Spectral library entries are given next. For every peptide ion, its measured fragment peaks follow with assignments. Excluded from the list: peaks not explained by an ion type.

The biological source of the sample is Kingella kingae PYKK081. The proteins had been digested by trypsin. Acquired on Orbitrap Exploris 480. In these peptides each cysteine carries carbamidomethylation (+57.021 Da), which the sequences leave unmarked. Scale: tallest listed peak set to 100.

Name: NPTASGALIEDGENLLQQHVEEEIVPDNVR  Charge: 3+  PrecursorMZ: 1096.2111
173.093	4	TA internal
175.119	7	y1
184.109	6	a2
195.077	8	b2-NH3
212.103	24	b2
295.140	17	b3-H2O
296.126	8	b3-NH3
313.152	6	b3
366.177	15	b4-H2O
384.189	8	b4
388.231	21	y3
471.222	7	b5
511.215	5	b6-NH3
528.239	6	b6
581.273	4	b7-H2O
582.253	11	b7-NH3
583.282	7	y5-NH3
599.275	12	b7
600.311	100	y5
699.380	21	y6
712.364	11	b8
812.461	11	y7
825.442	4	b9
941.508	11	y8
1070.547	15	y9
1109.573	10	y19^2
1199.590	30	y10
1298.650	13	y11
1435.719	33	y12
1538.279	7	y28^2
1563.777	19	y13
1691.853	17	y14
2032.046	10	y17
2218.106	32	y19
2333.132	21	y20
2444.181	10	y21-H2O
2462.181	46	y21
2688.352	42	y23
2816.430	35	y25
2903.441	42	y26
2974.471	30	y27
Est. probability: 0.99

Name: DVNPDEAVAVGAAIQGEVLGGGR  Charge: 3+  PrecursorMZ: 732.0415
187.108	44	a2
215.103	19	b2
228.136	8	AVG internal
329.149	16	b3
342.130	6	PDE internal
346.184	22	y4
413.167	9	PDEA internal
459.268	17	y5
558.336	13	y6
583.272	8	PDEAVA internal
687.370	7	y7
741.302	7	b7
744.402	100	y8
840.371	7	b8
855.435	21	y9-NH3
872.462	60	y9
911.416	10	b9
985.547	25	y10
1056.582	11	y11
1184.643	36	y13
Est. probability: 0.99